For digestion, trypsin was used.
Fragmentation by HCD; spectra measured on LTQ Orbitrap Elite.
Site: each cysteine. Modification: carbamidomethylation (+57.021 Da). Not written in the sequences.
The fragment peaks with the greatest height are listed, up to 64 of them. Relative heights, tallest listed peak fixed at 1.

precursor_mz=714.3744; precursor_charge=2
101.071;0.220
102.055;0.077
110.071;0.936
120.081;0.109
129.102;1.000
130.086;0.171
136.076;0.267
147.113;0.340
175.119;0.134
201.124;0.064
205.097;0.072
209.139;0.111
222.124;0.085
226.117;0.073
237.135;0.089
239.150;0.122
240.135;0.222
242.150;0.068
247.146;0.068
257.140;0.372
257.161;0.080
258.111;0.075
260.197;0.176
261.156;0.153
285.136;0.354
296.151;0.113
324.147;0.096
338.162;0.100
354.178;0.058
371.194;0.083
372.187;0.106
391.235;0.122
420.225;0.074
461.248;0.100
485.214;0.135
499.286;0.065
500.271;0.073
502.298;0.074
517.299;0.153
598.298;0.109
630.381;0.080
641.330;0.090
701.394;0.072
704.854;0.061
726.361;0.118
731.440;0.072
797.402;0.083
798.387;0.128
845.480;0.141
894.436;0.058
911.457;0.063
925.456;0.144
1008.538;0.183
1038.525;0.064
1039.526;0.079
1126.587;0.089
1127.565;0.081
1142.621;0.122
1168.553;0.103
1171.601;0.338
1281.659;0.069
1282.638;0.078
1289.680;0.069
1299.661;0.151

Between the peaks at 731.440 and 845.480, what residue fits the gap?
The observed gap, 114.040, agrees with the residue mass of asparagine (N), 114.043.

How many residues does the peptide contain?
It contains 11 residues.

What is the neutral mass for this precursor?
1426.734 Da, the result of (m/z minus 1.00728) times 2.

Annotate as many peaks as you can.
{"101.071": "Imm-Q", "102.055": "Imm-E", "129.102": "y1-H2O", "130.086": "y1-NH3", "136.076": "Imm-Y", "147.113": "y1", "239.150": "b2-H2O", "240.135": "b2-NH3", "257.161": "b2", "260.197": "y2", "371.194": "IQE internal", "420.225": "b3", "499.286": "y4-H2O", "500.271": "y4-NH3", "517.299": "y4", "630.381": "y5", "641.330": "b10^2", "731.440": "y6", "798.387": "b6", "845.480": "y7", "894.436": "b7-NH3", "911.457": "b7", "1008.538": "y8", "1039.526": "b8", "1168.553": "b9", "1171.601": "y9", "1281.659": "b10", "1282.638": "y10-NH3", "1299.661": "y10"}

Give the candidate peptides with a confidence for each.
- KQYYNTIQELK, 90%

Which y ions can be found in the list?
y1, y2, y4, y5, y6, y7, y8, y9 and y10.

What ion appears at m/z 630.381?
Assignment for m/z 630.381: y5, i.e. the last 5 residues (IQELK), charge 1+.